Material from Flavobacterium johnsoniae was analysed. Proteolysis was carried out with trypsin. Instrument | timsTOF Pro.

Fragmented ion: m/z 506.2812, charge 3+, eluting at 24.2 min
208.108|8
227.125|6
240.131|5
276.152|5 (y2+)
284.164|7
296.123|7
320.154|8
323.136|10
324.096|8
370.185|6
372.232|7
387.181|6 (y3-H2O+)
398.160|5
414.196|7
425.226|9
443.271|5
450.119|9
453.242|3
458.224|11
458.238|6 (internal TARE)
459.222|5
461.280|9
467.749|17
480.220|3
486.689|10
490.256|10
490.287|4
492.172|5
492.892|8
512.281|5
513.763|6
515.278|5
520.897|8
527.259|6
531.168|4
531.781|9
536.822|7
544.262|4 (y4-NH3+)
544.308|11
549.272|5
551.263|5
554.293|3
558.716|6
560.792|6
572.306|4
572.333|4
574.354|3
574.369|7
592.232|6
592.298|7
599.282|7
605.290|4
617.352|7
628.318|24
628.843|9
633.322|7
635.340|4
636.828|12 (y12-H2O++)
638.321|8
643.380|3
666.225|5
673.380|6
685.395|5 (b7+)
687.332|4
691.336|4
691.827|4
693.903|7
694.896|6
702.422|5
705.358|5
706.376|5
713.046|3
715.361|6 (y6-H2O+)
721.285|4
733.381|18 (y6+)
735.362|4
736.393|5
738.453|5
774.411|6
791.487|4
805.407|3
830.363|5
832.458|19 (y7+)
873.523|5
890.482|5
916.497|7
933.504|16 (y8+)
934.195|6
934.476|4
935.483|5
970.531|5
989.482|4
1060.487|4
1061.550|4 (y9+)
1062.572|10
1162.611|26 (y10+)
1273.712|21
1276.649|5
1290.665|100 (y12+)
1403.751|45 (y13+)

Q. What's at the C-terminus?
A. That is lysine (K).

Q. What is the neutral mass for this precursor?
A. The m/z less the proton mass (1.00728), all multiplied by 3, is 1515.822 Da.

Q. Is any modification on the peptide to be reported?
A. No, none to report.

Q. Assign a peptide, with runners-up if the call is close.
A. LLGATQTVTAREEK
Assignment confidence: 0.99
Alternative assignments: none close

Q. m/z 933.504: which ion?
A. The signal at m/z 933.504 corresponds to y8+, namely the last 8 residues (TVTAREEK), charge 1+.

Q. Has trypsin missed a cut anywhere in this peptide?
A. Count: 1. Location: after R11.

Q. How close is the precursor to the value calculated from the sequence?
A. The error is -2.6 ppm, given a calculated m/z of 506.2825.